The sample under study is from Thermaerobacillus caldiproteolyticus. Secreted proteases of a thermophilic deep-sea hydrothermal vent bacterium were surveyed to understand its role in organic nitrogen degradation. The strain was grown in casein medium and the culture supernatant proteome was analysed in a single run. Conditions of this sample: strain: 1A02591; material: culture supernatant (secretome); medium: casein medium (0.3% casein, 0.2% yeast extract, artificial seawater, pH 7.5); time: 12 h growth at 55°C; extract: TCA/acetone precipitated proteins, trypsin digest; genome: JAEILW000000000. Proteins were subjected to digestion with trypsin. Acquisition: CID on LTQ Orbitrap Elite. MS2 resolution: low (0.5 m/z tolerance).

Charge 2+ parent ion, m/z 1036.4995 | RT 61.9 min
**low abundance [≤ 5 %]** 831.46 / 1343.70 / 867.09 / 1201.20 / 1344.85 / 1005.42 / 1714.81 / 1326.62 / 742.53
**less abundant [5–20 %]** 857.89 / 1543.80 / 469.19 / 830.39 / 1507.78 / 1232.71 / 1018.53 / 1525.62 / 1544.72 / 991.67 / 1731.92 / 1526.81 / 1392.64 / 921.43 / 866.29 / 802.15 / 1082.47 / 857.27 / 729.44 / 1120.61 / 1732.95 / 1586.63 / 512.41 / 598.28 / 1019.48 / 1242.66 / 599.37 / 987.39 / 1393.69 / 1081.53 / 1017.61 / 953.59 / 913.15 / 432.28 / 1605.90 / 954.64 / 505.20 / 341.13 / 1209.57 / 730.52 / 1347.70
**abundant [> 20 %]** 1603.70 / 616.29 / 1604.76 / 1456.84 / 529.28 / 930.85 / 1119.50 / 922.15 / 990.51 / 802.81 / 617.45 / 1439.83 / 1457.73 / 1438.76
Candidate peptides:
#1 VIQQPNC(+57.02)LEC(+57.02)TISPNGNK	confident
PTMs: carbamidomethylation on C7 and carbamidomethylation on C10 | Molecular formula: C85H142N26O30S2 | Mass error: +0.9 ppm | Explained intensity: 79% | Bonds covered: 12 of 17 | Source protein: Spore coat protein E (HNR31_003393, A0A7V9Z9J1) | Residues: 108-125 | Protein's organism: Thermaerobacillus caldiproteolyticus
Fragment assignments:
432.28	y4
529.28	y5
616.29	y6
729.44	y7
830.39	y8
990.51	y9
1119.50	y10
1232.71	y11
1392.64	y12
1603.70	y14
802.81	y14 2+
1731.92	y15
866.29	y15 2+
930.85	y16 2+
341.13	b3
469.19	b4
953.59	b8
1082.47	b9
1242.66	b10
1343.70	b11
1456.84	b12
1543.80	b13
598.28	y6-H2O
1586.63	y14-NH3
1714.81	y15-NH3
921.43	y16-H2O 2+
1326.62	b11-NH3
1438.76	b12-H2O
1525.62	b13-H2O
617.45	y6 isotope
730.52	y7 isotope
831.46	y8 isotope
991.67	y9 isotope
1120.61	y10 isotope
1344.85	b11 isotope
1393.69	y12 isotope
1457.73	b12 isotope
1526.81	b13-H2O isotope
1544.72	b13 isotope
1604.76	y14 isotope
1732.95	y15 isotope